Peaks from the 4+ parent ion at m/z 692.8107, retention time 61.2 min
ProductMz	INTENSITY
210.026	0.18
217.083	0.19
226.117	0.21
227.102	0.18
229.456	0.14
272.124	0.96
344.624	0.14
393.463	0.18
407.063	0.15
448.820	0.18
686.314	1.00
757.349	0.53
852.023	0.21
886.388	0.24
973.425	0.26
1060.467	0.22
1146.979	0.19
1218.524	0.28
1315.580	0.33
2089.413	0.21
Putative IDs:
1. STTPSSEDAPHLETPSASSEAGEEHSK: 90%
Precursor mass error: +2.9 ppm | Intensity explained: 67% | Bonds covered: 7 of 26 | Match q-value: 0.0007 | Species: Leishmania tarentolae | Precursor neutral mass: 2767.214 Da | Peptide ends: one end was not made by the enzyme
Identified fragments:
* 686.314 = y_6+
* 757.349 = y_7+
* 886.388 = y_8+
* 1060.467 = y_10+
* 1218.524 = y_12+
* 1315.580 = y_13+
* 973.425 = b_10+
* 272.124 = b_3-H2O+
* 217.083 = int SE

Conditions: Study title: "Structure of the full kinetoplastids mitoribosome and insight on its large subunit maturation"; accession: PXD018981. The study's record names Leishmania tarentolae and Trypanosoma cruzi cruzi. Cleavage enzyme: trypsin. Fragment spectra were generated by HCD and measured on Q Exactive.